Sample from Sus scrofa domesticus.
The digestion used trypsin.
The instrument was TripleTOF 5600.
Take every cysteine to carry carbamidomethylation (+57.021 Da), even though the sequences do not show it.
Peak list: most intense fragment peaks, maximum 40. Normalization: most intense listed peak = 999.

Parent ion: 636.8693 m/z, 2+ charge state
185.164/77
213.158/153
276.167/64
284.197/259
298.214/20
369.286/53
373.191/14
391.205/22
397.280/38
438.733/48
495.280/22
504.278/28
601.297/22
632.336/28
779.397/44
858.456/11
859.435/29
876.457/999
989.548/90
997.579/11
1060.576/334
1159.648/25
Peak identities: [(276.17, "y2+"), (504.28, "y4+"), (632.34, "y5+"), (779.40, "y6+"), (876.46, "y7+"), (438.73, "y7++"), (989.55, "y8+"), (495.28, "y8++"), (1060.58, "y9+"), (1159.65, "y10+"), (213.16, "b2+"), (284.20, "b3+"), (397.28, "b4+"), (997.58, "b9+"), (858.46, "y7-H2O+"), (859.44, "y7-NH3+"), (185.16, "a2+"), (369.29, "a4+"), (601.30, "int PFQLD")]
Top candidate: LVALPFQLDTR
Conf.: high, 99%
Modifications: none
Elemental formula: C59H97N15O16
Error: +0.2 ppm
Bonds covered: 8 of 10
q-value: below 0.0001
Observed mass: 1271.724 Da
Residues whose order the peaks leave open: L8-D9, T10-R11